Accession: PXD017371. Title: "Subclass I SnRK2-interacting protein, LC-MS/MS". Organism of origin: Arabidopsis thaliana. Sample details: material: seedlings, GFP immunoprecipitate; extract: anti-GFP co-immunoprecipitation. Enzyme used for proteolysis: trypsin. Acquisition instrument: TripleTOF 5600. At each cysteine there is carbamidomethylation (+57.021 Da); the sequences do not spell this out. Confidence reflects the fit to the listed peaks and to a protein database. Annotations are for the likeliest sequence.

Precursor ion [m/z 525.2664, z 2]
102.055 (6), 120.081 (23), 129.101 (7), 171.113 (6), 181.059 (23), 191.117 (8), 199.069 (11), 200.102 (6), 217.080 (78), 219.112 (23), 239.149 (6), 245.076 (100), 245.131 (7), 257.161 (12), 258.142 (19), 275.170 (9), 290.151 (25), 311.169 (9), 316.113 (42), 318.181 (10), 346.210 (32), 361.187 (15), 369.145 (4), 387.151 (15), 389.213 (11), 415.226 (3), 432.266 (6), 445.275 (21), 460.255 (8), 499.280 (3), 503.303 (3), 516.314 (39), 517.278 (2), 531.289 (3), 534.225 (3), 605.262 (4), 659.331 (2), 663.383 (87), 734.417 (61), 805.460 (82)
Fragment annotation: 275.170 y2 +QK; 346.210 y3 +A; 445.275 y4 +V; 516.314 y5 +A; 663.383 y6 +F; 734.417 y7 +A; 805.460 y8 +A; 245.076 b2 +DE; 316.113 b3 +A; 387.151 b4 +A; 534.225 b5 +F; 605.262 b6 +A; 129.101 y1-H2O; 257.161 y2-H2O; 258.142 y2-NH3; 499.280 y5-NH3; 369.145 b4-H2O; 217.080 a2; 171.113 internal AV; 191.117 internal AF-CO; 200.102 internal AQ; 219.112 internal AF; 290.151 internal AAF; 318.181 internal FAV; 361.187 internal AAFA; 102.055 imm(E); 120.081 imm(F)
ID: DEAAFAVAQK (99%)
Chemical formula: C46H72N12O16
Share of listed intensity explained: 89%
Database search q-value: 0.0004
Residues whose order the peaks leave open: D1-E2, Q9-K10